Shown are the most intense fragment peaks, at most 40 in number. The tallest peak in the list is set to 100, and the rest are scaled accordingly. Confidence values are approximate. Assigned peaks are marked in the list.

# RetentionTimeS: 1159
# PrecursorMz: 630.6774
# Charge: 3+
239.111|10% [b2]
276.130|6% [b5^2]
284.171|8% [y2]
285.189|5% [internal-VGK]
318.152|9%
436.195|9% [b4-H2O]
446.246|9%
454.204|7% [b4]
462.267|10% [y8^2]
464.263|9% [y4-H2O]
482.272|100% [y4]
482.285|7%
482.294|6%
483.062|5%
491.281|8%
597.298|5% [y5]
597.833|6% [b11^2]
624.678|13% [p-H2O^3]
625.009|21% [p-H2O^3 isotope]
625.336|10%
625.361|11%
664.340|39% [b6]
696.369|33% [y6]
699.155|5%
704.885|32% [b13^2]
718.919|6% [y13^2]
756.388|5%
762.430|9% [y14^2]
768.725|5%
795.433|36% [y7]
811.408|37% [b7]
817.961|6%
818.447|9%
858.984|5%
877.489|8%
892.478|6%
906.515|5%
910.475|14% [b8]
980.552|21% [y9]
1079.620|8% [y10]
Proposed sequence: HTQSPIFVGKVVDPTHK (99%)
Modifications: none; Calculated monoisotopic mass: 1889.0159 Da; Mass error: -2.9 ppm; Explained intensity: 79%; Bonds covered: 13 of 16; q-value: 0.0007; Residues whose order the peaks leave open: H1-T2, P14-T15, H16-K17

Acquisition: The sample was prepared from Mus musculus. Experimental condition: material: plasma; extract: endogenous peptide extract. The samples were not digested with a protease. For these measurements the instrument was timsTOF HT.